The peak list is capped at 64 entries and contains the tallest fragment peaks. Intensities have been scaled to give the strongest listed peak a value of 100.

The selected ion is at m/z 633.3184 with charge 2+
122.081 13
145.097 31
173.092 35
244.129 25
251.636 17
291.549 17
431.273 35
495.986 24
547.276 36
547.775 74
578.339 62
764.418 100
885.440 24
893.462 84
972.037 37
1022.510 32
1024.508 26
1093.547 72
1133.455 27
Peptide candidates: {"TAAEEWFKQR": "99%"}
Precursor error: +1.7 ppm
Backbone bonds with an ion: 6 of 9
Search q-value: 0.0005
Protein match: FtsJ cell division protein (SS50377_13400, V6LSC1)
Location: 529-538
Measured neutral mass: 1264.622 Da
Residues whose order the peaks leave open: T1-A2, K8-R10
Peak assignments:
122.081 13 ?
145.097 31 a2+
173.092 35 b2+
244.129 25 b3+
251.636 17 ?
291.549 17 ?
431.273 35 y3+
495.986 24 ?
547.276 36 y8++
547.775 74 ?
578.339 62 y4+
764.418 100 y5+
885.440 24 ?
893.462 84 y6+
972.037 37 ?
1022.510 32 y7+
1024.508 26 ?
1093.547 72 y8+
1133.455 27 ?

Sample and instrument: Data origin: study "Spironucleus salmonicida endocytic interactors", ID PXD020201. Source organism: Spironucleus salmonicida. Experimental condition: extract: native anti-HA co-immunoprecipitation eluate. Protease: trypsin. Spectrometer: Orbitrap Fusion Lumos.